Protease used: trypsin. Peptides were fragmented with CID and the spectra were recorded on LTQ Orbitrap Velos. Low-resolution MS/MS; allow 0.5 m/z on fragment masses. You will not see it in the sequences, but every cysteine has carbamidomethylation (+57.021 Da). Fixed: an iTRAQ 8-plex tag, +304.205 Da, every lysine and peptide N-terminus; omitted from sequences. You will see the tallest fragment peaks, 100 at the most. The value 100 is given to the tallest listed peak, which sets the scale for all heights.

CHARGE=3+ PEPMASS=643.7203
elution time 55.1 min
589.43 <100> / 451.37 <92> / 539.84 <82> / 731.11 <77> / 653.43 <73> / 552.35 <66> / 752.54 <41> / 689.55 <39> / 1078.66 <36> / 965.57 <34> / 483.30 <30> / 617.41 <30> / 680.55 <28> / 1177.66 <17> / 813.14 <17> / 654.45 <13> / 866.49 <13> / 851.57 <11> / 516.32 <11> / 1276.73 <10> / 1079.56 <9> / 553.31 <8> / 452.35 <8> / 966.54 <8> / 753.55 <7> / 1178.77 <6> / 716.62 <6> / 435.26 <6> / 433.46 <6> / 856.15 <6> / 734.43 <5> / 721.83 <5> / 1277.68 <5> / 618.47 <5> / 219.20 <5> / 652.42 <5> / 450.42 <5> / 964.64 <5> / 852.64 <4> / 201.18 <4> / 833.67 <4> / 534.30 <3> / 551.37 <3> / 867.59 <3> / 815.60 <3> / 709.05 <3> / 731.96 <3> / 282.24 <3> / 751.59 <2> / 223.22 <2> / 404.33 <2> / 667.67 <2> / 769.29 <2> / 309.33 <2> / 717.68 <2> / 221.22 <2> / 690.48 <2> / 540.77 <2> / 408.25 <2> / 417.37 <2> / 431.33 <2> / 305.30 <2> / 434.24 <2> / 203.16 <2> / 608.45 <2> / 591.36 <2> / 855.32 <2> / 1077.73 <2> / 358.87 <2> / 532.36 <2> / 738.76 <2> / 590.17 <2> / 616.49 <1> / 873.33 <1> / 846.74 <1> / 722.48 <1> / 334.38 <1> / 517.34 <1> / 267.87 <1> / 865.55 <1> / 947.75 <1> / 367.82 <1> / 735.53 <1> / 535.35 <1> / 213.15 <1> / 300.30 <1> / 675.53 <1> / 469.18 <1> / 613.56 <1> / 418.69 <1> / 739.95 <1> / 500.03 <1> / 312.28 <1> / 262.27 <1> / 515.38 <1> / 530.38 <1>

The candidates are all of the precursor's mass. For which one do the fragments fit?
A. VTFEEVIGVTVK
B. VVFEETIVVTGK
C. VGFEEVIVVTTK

C, i.e. VGFEEVIVVTTK. Counting the matched b and y ions gives 4 for A, 3 for B and 16 for C.

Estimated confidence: 0.99
Fragment assignments: 404.33 (b1+), 451.37 (y1+), 452.35 (y1+ isotope), 483.30 (b6++ or y6++), 534.30 (y2-H2O+), 535.35 (y2-H2O+ isotope), 539.84 (b7++), 552.35 (y2+), 553.31 (y2+ isotope), 589.43 (b8++), 652.42 (y9-H2O++), 653.43 (y3+), 654.45 (y3+ isotope), 680.55 (b10-H2O++), 689.55 (b10++), 731.11 (b11-H2O++), 752.54 (y4+), 753.55 (y4+ isotope), 851.57 (y5+), 852.64 (y5+ isotope), 866.49 (b5+), 867.59 (b5+ isotope), 964.64 (y6+), 965.57 (b6+), 966.54 (b6+ isotope), 1078.66 (b7+), 1079.56 (b7+ isotope), 1177.66 (b8+), 1178.77 (b8+ isotope), 1276.73 (b9+), 1277.68 (b9+ isotope)